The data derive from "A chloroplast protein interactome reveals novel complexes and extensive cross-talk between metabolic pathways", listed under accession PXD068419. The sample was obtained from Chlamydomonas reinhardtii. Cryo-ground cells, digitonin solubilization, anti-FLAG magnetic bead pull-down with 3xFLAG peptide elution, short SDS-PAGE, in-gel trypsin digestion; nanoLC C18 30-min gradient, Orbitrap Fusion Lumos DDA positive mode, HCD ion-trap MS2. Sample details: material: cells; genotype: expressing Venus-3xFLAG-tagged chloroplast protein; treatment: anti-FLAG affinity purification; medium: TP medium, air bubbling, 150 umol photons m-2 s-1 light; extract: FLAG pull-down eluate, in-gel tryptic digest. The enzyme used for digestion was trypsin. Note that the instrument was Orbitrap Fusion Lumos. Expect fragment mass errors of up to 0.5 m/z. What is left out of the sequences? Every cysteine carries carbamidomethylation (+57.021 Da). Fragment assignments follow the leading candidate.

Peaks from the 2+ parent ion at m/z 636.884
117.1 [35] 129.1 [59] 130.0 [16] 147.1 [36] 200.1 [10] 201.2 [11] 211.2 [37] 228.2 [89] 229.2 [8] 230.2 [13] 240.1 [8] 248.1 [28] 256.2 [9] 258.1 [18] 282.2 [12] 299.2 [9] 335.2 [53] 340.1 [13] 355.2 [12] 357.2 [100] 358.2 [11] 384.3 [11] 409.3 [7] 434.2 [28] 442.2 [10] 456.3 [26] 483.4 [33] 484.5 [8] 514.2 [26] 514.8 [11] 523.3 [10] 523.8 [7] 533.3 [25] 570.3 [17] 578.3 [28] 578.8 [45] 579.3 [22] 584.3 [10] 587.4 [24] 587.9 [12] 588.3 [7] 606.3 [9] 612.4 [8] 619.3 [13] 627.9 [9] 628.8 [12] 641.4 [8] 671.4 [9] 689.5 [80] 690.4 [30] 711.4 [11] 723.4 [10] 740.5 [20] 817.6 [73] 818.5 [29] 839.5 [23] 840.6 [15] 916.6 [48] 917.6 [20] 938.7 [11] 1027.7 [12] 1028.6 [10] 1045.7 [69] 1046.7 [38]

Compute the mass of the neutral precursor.
1271.753 Da, calculated as (m/z − 1.00728) × 2.

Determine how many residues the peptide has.
12 residues.

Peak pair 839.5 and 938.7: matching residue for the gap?
With a residue mass of 99.1, valine (V) matches the gap of 99.2.

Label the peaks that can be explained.
147.1 is y1 | 248.1 is y2 | 335.2 is y3 | 434.2 is y4 | 533.3 is y5 | 689.5 is y7 | 817.6 is y8 | 409.3 is y8^2 | 916.6 is y9 | 1045.7 is y10 | 523.3 is y10^2 | 587.4 is y11^2 | 228.2 is b2 | 357.2 is b3 | 456.3 is b4 | 584.3 is b5 | 641.4 is b6 | 740.5 is b7 | 839.5 is b8 | 938.7 is b9 | 129.1 is y1-18 | 230.2 is y2-18 | 671.4 is y7-18 | 211.2 is b2-17 | 340.1 is b3-17 | 723.4 is b7-17 | 200.1 is a2 | 627.9 is parent-18^2 | 358.2 is b3 13C | 690.4 is y7 13C | 818.5 is y8 13C | 840.6 is b8 13C | 917.6 is y9 13C | 1046.7 is y10 13C

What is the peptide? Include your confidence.
VQEVKGVVVSTK [0.99]

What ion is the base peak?
The peak at m/z 357.2 comes from b3, that is, the first 3 residues (VQE), charge 1+.

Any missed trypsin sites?
Missed cleavages: 1; C-terminal to K5.